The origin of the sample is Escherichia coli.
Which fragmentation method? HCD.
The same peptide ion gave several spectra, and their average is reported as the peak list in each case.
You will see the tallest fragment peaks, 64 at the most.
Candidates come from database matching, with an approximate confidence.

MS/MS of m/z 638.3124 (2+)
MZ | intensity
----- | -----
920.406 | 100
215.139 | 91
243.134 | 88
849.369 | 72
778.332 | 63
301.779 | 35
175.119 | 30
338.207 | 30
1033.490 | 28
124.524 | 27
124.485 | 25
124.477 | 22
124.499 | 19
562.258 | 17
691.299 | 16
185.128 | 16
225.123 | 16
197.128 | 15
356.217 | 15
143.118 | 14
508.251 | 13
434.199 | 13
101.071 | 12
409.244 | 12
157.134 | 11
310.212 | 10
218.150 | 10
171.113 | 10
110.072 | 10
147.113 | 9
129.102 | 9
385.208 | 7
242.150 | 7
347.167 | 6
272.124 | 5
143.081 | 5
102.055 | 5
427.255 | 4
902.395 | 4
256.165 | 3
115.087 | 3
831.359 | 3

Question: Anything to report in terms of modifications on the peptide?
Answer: No.

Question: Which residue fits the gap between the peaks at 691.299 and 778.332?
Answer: The observed gap, 87.033, agrees with the residue mass of serine (S), 87.032.

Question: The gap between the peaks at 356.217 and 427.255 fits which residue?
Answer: Observed difference: 71.038. Matching residue: alanine (A). Residue mass: 71.037.

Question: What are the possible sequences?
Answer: ELIAASEQSGDR
Match probability: 99%
Lower-ranked matches: nothing close

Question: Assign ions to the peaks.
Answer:
101.071: imm Q
102.055: a1
115.087: int(AA-CO)
143.081: int(AA)
157.134: int(IA-CO)
175.119: y1
185.128: int(IA)
215.139: a2
225.123: b2-H2O
243.134: b2
256.165: int(IAA)
338.207: b3-H2O
347.167: y3
356.217: b3
409.244: b4-H2O
427.255: b4
434.199: y4
562.258: y5
691.299: y6
778.332: y7
831.359: y8-H2O
849.369: y8
902.395: y9-H2O
920.406: y9
1033.490: y10

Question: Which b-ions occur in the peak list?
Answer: b2, b3 and b4.

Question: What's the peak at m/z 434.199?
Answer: The ion y4 accounts for m/z 434.199: the last 4 residues (SGDR), charge 1+.

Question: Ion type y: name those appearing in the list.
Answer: y1, y3, y4, y5, y6, y7, y8, y9 and y10.